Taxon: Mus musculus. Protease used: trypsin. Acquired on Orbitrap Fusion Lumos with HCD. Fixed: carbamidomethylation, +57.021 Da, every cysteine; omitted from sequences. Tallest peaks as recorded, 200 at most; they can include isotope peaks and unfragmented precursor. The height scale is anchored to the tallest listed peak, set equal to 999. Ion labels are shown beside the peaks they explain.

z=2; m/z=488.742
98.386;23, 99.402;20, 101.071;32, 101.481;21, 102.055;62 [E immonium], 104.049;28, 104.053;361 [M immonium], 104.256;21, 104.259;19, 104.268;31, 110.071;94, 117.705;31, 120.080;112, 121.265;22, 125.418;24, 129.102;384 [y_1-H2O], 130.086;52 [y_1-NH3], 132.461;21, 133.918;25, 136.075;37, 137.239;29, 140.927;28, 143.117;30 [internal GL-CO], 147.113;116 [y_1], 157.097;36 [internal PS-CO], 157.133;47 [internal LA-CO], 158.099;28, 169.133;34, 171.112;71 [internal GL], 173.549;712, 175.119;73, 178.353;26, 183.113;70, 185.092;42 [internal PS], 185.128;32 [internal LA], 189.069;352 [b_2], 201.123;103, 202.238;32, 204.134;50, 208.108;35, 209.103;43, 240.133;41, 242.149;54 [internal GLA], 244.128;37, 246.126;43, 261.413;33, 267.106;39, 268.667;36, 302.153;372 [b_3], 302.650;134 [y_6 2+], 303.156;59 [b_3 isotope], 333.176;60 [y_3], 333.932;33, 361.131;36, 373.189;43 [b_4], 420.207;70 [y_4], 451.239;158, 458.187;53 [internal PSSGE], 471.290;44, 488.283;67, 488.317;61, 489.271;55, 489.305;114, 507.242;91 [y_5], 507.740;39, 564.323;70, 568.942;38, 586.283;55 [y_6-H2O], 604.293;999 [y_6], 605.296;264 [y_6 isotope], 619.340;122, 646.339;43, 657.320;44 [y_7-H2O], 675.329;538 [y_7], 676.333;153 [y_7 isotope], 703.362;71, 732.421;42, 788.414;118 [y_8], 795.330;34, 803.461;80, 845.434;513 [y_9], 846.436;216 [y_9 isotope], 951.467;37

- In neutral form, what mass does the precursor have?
  975.469 Da; that is (m/z − 1.00728) times 2.

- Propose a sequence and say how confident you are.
  MGLAPSSGEK
Reliability: 0.99

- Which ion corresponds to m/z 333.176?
  Peak at m/z 333.176, assigned y_3: the last 3 residues (GEK), charge 1+.

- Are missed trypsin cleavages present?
  None.